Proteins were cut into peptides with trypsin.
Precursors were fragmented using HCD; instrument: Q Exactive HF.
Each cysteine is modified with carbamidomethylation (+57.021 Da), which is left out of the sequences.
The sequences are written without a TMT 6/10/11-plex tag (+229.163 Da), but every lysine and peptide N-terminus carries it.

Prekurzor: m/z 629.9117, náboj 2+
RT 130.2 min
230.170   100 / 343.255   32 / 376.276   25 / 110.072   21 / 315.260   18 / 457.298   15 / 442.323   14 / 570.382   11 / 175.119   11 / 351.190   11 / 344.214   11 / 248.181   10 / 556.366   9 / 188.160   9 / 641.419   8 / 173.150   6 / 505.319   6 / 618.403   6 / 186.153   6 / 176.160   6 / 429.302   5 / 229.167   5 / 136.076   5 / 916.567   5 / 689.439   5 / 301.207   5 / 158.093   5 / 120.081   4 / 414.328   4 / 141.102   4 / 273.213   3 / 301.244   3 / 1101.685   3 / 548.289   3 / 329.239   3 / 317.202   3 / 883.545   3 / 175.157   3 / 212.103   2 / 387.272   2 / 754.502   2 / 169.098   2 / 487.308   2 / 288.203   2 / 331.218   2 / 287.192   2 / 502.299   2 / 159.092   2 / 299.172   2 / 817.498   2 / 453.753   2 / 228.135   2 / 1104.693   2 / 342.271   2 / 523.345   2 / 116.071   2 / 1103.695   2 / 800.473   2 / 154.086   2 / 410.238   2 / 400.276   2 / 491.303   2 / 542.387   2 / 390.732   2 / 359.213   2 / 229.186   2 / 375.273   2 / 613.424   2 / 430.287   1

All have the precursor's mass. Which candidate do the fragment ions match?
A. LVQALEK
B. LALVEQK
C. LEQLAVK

A = LVQALEK.

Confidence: 0.99
Identified fragments: 230.170 cleaved tag; 299.172 internal VQA; 315.260 a1+; 343.255 b1+; 376.276 y1+; 414.328 a2+; 442.323 b2+; 487.308 y2-H2O+; 505.319 y2+; 542.387 a3+; 570.382 b3+; 613.424 a4+; 618.403 y3+; 641.419 b4+; 689.439 y4+; 754.502 b5+; 800.473 y5-NH3+; 817.498 y5+; 883.545 b6+; 916.567 y6+